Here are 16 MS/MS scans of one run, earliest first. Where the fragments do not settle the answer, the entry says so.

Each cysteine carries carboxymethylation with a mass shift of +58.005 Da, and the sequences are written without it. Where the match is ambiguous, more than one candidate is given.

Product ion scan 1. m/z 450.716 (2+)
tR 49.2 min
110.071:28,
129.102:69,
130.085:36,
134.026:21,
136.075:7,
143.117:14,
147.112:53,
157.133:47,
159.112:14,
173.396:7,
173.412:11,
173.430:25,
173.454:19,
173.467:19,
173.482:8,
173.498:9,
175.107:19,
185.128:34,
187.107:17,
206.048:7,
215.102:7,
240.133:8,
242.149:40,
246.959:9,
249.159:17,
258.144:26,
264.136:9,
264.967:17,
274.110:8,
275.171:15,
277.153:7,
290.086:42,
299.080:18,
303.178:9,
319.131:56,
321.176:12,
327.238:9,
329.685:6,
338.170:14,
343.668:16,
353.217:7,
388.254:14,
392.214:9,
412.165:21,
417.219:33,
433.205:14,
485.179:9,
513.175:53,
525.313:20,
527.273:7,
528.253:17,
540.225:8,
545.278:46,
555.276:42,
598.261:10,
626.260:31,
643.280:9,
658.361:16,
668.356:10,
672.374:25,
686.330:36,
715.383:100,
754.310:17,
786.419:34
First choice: S[Formyl]VCHLQK
Estimated confidence: 0.55
Other candidates: [Formyl]-SVCHLQK - 0.35; another sequence or form - 0.10
Observed mass: 899.417 Da
Fragment matches for the first candidate: imm(H) = 110.071 | y1-H2O = 129.102 | y1-NH3 = 130.085 | y1 = 147.112 | a2 = 187.107 | b2 = 215.102 | y2-NH3 = 258.144 | y2 = 275.171 | y5++ = 343.668 | y3 = 388.254 | internal CHL = 412.165 | a4 = 485.179 | b4 = 513.175 | y4 = 525.313 | internal CHLQ = 540.225 | a5 = 598.261 | b5 = 626.260 | y5 = 686.330 | b6 = 754.310

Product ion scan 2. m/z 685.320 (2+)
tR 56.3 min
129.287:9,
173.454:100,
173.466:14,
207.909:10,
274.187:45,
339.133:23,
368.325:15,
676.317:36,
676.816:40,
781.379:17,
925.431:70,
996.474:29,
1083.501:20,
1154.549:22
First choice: QSASAGSGSFTDVR
Estimated confidence: 0.90
Other candidates: none
Explained intensity: 62%; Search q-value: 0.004; Observed mass: 1368.625 Da
Fragment matches: y2 = 274.187 | precursor-H2O++ = 676.317 | precursor-NH3++ = 676.816 | y7 = 781.379 | y9 = 925.431 | y10 = 996.474 | y11 = 1083.501 | y12 = 1154.549

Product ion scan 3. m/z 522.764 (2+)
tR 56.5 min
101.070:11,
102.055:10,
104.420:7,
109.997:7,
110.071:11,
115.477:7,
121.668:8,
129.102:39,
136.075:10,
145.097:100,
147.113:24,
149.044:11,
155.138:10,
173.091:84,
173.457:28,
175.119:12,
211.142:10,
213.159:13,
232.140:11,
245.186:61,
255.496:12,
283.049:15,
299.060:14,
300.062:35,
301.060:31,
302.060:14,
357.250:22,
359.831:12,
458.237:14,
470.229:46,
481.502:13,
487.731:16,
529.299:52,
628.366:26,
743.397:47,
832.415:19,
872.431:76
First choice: TAEDVGS[Formyl]PLK
Estimated confidence: 0.90
Other candidates: none
Explained intensity: 52%; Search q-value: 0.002; Observed mass: 1043.513 Da
Fragment matches: imm(E) = 102.055 | y1-H2O = 129.102 | a2 = 145.097 | y1 = 147.113 | b2 = 173.091 | internal PL = 211.142 | y3 = 357.250 | y5 = 529.299 | y6 = 628.366 | y7 = 743.397 | y8 = 872.431

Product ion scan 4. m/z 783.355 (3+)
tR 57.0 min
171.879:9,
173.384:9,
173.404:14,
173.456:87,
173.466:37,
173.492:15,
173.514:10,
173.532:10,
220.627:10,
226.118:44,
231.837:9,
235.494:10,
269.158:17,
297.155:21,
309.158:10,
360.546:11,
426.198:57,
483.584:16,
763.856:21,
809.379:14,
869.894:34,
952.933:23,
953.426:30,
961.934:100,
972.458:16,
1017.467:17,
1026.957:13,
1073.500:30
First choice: PGAAEPSPDGTTGHTYNQYTQR
Estimated confidence: 0.90
Other candidates: none
Explained intensity: 57%; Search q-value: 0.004; Observed mass: 2347.043 Da
Fragment matches: b3 = 226.118 | a4 = 269.158 | b4 = 297.155 | b5 = 426.198 | y13++ = 763.856 | y15++ = 869.894 | y17-H2O++ = 952.933 | y17-NH3++ = 953.426 | y17++ = 961.934 | y7 = 972.458 | y8 = 1073.500

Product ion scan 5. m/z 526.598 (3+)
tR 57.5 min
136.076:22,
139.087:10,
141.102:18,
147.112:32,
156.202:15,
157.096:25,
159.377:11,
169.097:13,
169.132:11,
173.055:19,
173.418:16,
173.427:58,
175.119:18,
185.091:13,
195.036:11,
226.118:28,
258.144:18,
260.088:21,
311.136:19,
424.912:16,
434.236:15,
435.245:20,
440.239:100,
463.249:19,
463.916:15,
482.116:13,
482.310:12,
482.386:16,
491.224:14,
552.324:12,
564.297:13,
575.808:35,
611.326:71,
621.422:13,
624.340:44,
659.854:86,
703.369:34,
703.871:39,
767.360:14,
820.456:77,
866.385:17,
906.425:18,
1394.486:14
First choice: GDSPAS[Formyl]SKPVSINYK
Estimated confidence: 0.45
Other candidates: GDSPASS[Formyl]KPVSINYK - 0.45
Observed mass: 1576.772 Da
Fragment matches for the first candidate: imm(Y) = 136.076 | y1 = 147.112 | b2 = 173.055 | b3 = 260.088 | y12+++ = 440.239 | y10++ = 575.808 | y11++ = 611.326 | y5 = 624.340 | y12++ = 659.854 | y13++ = 703.369 | y13++ isotope = 703.871 | y7 = 820.456

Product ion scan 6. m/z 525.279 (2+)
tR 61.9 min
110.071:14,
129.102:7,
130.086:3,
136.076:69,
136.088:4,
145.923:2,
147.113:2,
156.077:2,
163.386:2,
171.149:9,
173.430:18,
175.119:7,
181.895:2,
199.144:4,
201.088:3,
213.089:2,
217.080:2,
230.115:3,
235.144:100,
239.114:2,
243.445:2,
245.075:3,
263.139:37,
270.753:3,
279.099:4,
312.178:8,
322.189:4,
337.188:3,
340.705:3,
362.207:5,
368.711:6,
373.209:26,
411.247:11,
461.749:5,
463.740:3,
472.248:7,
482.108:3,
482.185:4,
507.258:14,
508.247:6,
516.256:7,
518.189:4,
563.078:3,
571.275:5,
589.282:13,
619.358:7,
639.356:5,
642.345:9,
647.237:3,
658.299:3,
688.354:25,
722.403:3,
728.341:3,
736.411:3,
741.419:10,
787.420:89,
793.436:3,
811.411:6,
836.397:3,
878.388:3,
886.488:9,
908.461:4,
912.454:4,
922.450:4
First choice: YVVVS[Formyl]TPEK
Estimated confidence: 0.65
Other candidates: YVVVST[Formyl]PEK - 0.25
Observed mass: 1048.543 Da
Fragment matches for the first candidate: y1-H2O = 129.102 | y1-NH3 = 130.086 | imm(Y) = 136.076 | y1 = 147.113 | internal VV-CO = 171.149 | internal VV = 199.144 | internal S[Formyl]T = 217.080 | a2 = 235.144 | b2 = 263.139 | b3 = 362.207 | y3 = 373.209 | y5-H2O = 571.275 | y5 = 589.282 | y6 = 688.354 | y7 = 787.420 | y8 = 886.488

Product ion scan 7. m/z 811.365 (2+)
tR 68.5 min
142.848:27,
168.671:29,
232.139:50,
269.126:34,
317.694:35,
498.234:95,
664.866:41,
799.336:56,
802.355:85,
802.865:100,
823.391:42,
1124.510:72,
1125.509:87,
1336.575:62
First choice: ERPDWDYTTPEGR
Estimated confidence: 0.90
Other candidates: none
Explained intensity: 71%; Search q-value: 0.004; Observed mass: 1620.715 Da
Fragment matches: y2 = 232.139 | b2-NH3 = 269.126 | b4 = 498.234 | b6 = 799.336 | precursor-H2O++ = 802.355 | y7 = 823.391 | y9 = 1124.510 | y9 isotope = 1125.509 | y11 = 1336.575

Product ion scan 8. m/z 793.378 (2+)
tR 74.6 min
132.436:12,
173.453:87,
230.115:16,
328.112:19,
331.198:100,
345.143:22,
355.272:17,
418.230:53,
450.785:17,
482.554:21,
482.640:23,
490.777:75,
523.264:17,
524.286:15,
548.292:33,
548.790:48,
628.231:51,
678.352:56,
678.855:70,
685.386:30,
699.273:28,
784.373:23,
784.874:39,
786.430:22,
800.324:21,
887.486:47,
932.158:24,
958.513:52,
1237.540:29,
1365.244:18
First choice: [Formyl]-SDPYHATTGPLSPSK
Estimated confidence: 0.75
Other candidates: S[Formyl]DPYHATTGPLSPSK - 0.15
Observed mass: 1584.741 Da
Fragment matches for the first candidate: b3 = 328.112 | y3 = 331.198 | y4 = 418.230 | y11++ = 548.292 | b5 = 628.231 | y13++ = 678.352 | y13++ isotope = 678.855 | y7 = 685.386 | b6 = 699.273 | precursor-H2O++ = 784.373 | precursor-NH3++ = 784.874 | y8 = 786.430 | b7 = 800.324 | y9 = 887.486 | y10 = 958.513 | b12-H2O = 1237.540

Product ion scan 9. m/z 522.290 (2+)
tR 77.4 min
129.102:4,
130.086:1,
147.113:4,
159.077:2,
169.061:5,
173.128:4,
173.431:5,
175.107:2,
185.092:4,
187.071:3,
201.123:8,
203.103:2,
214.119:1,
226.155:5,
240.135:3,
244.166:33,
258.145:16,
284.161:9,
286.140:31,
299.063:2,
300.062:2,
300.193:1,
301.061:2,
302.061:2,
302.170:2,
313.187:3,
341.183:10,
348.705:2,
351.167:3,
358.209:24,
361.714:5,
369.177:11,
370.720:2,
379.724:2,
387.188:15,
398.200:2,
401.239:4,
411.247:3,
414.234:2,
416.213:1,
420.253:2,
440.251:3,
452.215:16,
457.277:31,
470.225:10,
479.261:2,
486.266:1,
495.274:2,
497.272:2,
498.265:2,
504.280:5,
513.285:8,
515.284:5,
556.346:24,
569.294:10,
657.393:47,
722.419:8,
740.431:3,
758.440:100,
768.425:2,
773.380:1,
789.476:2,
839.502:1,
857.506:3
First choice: [Formyl]-SAVTTVVNPK
Estimated confidence: 0.85
Other candidates: S[Formyl]AVTTVVNPK - 0.05
Explained intensity: 85%; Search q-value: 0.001; Observed mass: 1042.565 Da
Fragment matches for the first candidate: y1-H2O = 129.102 | y1-NH3 = 130.086 | y1 = 147.113 | a2 = 159.077 | b2-H2O = 169.061 | internal VT-CO = 173.128 | internal TT-CO = 175.107 | internal TT-H2O = 185.092 | b2 = 187.071 | internal VT = 201.123 | internal TT = 203.103 | internal VN = 214.119 | y2-H2O = 226.155 | y2 = 244.166 | a3 = 258.145 | internal VTT-H2O = 284.161 | b3 = 286.140 | internal TVV = 300.193 | internal VTT = 302.170 | internal VVN = 313.187 | y3-NH3 = 341.183 | y3 = 358.209 | b4-H2O = 369.177 | y7-H2O++ = 370.720 | y7++ = 379.724 | b4 = 387.188 | internal VTTV = 401.239 | internal TVVN = 414.234 | y8-H2O++ = 420.253 | y4-NH3 = 440.251 | y4 = 457.277 | b5-H2O = 470.225 | precursor-H2O++ = 513.285 | y5 = 556.346 | b6-H2O = 569.294 | y6 = 657.393 | y7-H2O = 740.431 | y7 = 758.440 | y8-H2O = 839.502 | y8 = 857.506

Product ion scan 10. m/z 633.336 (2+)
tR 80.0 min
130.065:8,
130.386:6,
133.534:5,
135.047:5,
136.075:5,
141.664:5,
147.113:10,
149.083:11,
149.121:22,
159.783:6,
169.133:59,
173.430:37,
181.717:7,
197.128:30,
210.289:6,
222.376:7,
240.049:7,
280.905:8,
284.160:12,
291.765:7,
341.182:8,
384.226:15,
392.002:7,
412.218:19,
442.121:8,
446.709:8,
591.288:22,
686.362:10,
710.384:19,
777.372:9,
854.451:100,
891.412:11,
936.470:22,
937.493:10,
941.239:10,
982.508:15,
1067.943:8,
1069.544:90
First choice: PVSGAPAPWVER
Estimated confidence: 0.85
Other candidates: another sequence or form - 0.15
Explained intensity: 55%; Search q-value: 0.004; Observed mass: 1264.657 Da
Fragment matches: a2 = 169.133 | b2 = 197.128 | b3 = 284.160 | b4 = 341.182 | a5 = 384.226 | b5 = 412.218 | y5 = 686.362 | y7 = 854.451 | y9 = 982.508 | y10 = 1069.544

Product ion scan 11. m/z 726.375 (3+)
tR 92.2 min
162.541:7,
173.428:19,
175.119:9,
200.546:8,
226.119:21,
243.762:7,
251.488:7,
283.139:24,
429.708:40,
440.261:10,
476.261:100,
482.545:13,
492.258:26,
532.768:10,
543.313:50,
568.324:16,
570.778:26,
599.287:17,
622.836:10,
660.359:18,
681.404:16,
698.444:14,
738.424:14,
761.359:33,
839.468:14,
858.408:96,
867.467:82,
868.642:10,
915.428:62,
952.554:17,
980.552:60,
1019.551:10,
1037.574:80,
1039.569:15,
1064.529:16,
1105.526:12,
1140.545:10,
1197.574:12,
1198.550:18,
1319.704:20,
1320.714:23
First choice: RGLP[Oxidation]GALGEIGPQGPP[Oxidation]GDPGFR
Estimated confidence: 0.60
Other candidates: RGLP[Oxidation]GALGEIGPQGPPGDP[Oxidation]GFR - 0.10; another sequence or form - 0.30
Observed mass: 2176.103 Da
Fragment matches for the first candidate: y1 = 175.119 | internal PQ = 226.119 | internal GPQ = 283.139 | y8++ = 429.708 | b4 = 440.261 | y4 = 476.261 | b6 = 568.324 | y11++ = 570.778 | y12++ = 599.287 | b13-H2O++ = 622.836 | b14++ = 660.359 | b7 = 681.404 | b8 = 738.424 | y7 = 761.359 | a9 = 839.468 | y8 = 858.408 | b9 = 867.467 | y9 = 915.428 | a10 = 952.554 | b10 = 980.552 | b11-H2O = 1019.551 | b11 = 1037.574 | y11 = 1140.545 | y12 = 1197.574 | b14 = 1319.704 | b14 isotope = 1320.714

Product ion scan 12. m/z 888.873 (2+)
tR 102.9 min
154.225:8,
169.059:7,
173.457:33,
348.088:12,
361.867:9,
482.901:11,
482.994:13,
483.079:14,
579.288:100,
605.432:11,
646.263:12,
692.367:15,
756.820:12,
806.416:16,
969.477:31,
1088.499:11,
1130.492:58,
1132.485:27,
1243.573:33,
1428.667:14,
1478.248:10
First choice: CGEGQLCYNLPGSYR isolated at M+1
Estimated confidence: 0.99
Other candidates: none
Explained intensity: 61%; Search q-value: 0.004; Observed mass: 1775.731 Da (M+1 peak)
Fragment matches: b3 = 348.088 | y5 = 579.288 | y6 = 692.367 | y7 = 806.416 | y8 = 969.477 | y9 = 1130.492 | y10 = 1243.573 | y12 = 1428.667

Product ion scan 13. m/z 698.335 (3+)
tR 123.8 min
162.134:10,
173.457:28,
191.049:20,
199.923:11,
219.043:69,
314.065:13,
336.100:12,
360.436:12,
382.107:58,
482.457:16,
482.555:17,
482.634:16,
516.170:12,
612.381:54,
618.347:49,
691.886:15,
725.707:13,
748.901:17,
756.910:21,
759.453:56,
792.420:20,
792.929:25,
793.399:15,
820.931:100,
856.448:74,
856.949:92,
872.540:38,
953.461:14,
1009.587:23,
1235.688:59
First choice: CGYAGSNFPEHIFPALVGR
Estimated confidence: 0.99
Other candidates: none
Explained intensity: 76%; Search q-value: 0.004; Observed mass: 2091.983 Da
Fragment matches: a2 = 191.049 | b2 = 219.043 | b3 = 382.107 | y6 = 612.381 | y11++ = 618.347 | y12++ = 691.886 | y13++ = 748.901 | y7 = 759.453 | y14++ = 792.420 | y15++ = 820.931 | y16++ = 856.448 | y16++ isotope = 856.949 | y8 = 872.540 | y9 = 1009.587 | y11 = 1235.688

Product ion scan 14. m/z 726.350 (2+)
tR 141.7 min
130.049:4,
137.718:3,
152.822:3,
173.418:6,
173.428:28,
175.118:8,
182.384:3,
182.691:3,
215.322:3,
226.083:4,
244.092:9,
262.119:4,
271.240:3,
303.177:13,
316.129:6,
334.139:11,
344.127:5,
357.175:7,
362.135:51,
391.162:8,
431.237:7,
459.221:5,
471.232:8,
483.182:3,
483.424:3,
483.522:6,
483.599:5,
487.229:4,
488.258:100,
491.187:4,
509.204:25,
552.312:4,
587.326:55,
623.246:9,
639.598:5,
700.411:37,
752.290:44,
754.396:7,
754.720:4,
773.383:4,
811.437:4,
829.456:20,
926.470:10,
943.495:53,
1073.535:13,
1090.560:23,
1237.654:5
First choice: [Formyl]-GEFFNELVGQQR
Estimated confidence: 0.90
Other candidates: none
Explained intensity: 82%; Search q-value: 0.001; Observed mass: 1450.685 Da
Fragment matches: y1 = 175.118 | internal NE-H2O = 226.083 | internal NE = 244.092 | internal FN = 262.119 | y2 = 303.177 | a3 = 334.139 | b3-H2O = 344.127 | internal NEL = 357.175 | b3 = 362.135 | internal FNE = 391.162 | y3 = 431.237 | y4-NH3 = 471.232 | y4 = 488.258 | b4 = 509.204 | y5 = 587.326 | b5 = 623.246 | y6 = 700.411 | b6 = 752.290 | y7-H2O = 811.437 | y7 = 829.456 | y8-NH3 = 926.470 | y8 = 943.495 | y9-NH3 = 1073.535 | y9 = 1090.560

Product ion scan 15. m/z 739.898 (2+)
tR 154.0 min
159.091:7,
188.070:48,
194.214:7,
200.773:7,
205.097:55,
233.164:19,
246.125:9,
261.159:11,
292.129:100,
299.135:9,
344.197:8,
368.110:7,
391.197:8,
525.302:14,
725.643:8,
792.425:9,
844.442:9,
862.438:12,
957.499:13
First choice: FLTTTPNSLLVSW
Estimated confidence: 0.90
Other candidates: none
Explained intensity: 71%; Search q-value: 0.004; Observed mass: 1477.781 Da
Fragment matches: imm(W) = 159.091 | y1 = 205.097 | a2 = 233.164 | b2 = 261.159 | y2 = 292.129 | internal PNS = 299.135 | b3-H2O = 344.197 | y3 = 391.197 | internal PNSLL = 525.302 | b8 = 862.438 | b9-H2O = 957.499

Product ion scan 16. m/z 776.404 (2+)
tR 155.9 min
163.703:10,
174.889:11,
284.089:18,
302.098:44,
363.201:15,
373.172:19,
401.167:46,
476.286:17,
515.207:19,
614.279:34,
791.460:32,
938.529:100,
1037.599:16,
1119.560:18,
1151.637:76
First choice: [Formyl]-GTDVNVFTTILTSR
Estimated confidence: 0.90
Other candidates: none
Explained intensity: 92%; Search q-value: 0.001; Observed mass: 1550.793 Da
Fragment matches: b3-H2O = 284.089 | b3 = 302.098 | y3 = 363.201 | a4 = 373.172 | b4 = 401.167 | y4 = 476.286 | b5 = 515.207 | b6 = 614.279 | y7 = 791.460 | y8 = 938.529 | y9 = 1037.599 | y10 = 1151.637

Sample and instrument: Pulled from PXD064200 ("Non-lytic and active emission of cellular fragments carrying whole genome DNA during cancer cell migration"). Sample origin: Mus musculus. The study characterises large non-lytic cellular fragments, termed motile vesicles (MoVes), released by migrating cancer cells, and asks whether they carry genomic DNA and distinct proteins. Vesicle proteins isolated from the conditioned medium of mouse 4T1 breast cancer cells were profiled by LC-MS/MS. Only one run is deposited here, so no comparisons are supported. EV proteins from 200 ml conditioned medium; 20 µg in-gel stacking, DTT reduction, alkylation, trypsin; C18 nanoLC 3 h gradient; Orbitrap Fusion DDA, MS1 120k, HCD 15k, top speed. The protease used was trypsin. Tandem mass spectra were obtained on Orbitrap Fusion.